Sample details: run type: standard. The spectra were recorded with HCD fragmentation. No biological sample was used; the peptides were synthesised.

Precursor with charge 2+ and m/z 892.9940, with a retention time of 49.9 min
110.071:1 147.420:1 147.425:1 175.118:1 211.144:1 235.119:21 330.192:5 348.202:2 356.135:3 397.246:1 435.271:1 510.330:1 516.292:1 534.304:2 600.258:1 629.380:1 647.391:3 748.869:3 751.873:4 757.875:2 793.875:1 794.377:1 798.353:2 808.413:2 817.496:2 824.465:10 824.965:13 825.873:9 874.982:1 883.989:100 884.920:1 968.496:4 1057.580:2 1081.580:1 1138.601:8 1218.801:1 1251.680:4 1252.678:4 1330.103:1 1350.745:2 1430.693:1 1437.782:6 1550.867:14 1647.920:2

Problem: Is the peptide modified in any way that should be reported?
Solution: No, nothing to report.

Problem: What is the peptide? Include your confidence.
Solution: HPLSVLGINYQQFLR, probability 99%

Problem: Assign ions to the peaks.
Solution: 175.118 is y1, 435.271 is y3, 968.496 is y7, 1081.580 is y8, 1138.601 is y9, 1251.680 is y10, 1350.745 is y11, 1437.782 is y12, 1550.867 is y13, 1647.920 is y14, 824.465 is y14++, 235.119 is b2, 348.202 is b3, 534.304 is b5, 647.391 is b6, 817.496 is b8, 330.192 is b3-H2O, 516.292 is b5-H2O, 629.380 is b6-H2O, 883.989 is prec-H2O++, 211.144 is internal PL, 397.246 is internal PLSV, 510.330 is internal PLSVL, 110.071 is Imm-H, 824.965 is y14++ isotope, 1252.678 is y10 isotope

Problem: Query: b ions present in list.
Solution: b2, b3, b5, b6 and b8.

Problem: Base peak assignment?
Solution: mz=883.989; ion=prec-H2O++; description=the whole peptide after loss of water